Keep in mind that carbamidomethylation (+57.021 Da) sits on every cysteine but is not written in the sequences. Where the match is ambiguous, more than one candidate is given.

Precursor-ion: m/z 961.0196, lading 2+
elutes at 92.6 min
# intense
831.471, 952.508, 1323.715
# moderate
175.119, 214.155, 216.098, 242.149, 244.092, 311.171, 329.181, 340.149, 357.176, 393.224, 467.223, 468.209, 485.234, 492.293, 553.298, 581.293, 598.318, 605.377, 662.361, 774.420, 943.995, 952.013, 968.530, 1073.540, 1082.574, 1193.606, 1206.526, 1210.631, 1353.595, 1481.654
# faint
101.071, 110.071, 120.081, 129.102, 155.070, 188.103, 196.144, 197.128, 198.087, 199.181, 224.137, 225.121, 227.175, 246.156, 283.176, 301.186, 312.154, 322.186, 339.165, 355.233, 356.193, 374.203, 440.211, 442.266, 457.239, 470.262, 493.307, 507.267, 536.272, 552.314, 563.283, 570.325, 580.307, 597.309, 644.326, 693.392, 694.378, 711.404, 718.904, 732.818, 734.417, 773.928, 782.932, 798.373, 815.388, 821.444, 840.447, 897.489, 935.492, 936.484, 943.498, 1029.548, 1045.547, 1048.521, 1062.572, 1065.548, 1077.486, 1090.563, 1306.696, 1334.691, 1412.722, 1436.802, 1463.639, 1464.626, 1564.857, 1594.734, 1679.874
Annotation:
831.471: y7
952.508: parent-NH3++
1323.715: y11
1082.574: y9
968.530: y8
1210.631: y10
952.013: parent-H2O++
357.176: b3
468.209: b4-NH3
581.293: b5-NH3
393.224: y3
329.181: a3
216.098: int. DQ-CO
175.119: y1
244.092: int. DQ
485.234: b4
492.293: y4
774.420: y13-NH3++
242.149: b2
605.377: y5
214.155: a2
598.318: b5
467.223: b4-H2O
662.361: y11++
340.149: b3-NH3
1073.540: b9-NH3
1193.606: y10-NH3
580.307: b5-H2O
840.447: y14++
246.156: y2
339.165: b3-H2O
694.378: b6-NH3
470.262: int. LDQI
782.932: y13++
570.325: a5
1436.802: y12
1090.563: b9
711.404: b6
718.904: y12++
225.121: b2-NH3
355.233: int. QIL
101.071: a1
597.309: y10-NH3++
1306.696: y11-NH3
935.492: b8-H2O
693.392: b6-H2O
734.417: y6
110.071: immonium H
356.193: int. LQN
936.484: b8-NH3
821.444: b7-H2O
1679.874: y14
224.137: b2-H2O
1065.548: y9-NH3
120.081: immonium F
457.239: a4
1062.572: a9
773.928: y13-H2O++
227.175: int. IL
1412.722: b12-NH3
199.181: int. IL-CO
1564.857: y13
Call: QLDQILQNHPEIVFAR
Assignment confidence: 99%
Calculated mass: 1920.0217 Da
Backbone bonds with an ion: 14 of 15
Residues whose order the peaks leave open: Q1-L2

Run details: This sample is of Homo sapiens origin. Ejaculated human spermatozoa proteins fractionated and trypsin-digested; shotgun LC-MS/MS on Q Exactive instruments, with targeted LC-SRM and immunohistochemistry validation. Sample details: material: ejaculated spermatozoa. For digestion, trypsin was used. MS/MS fragmentation: HCD.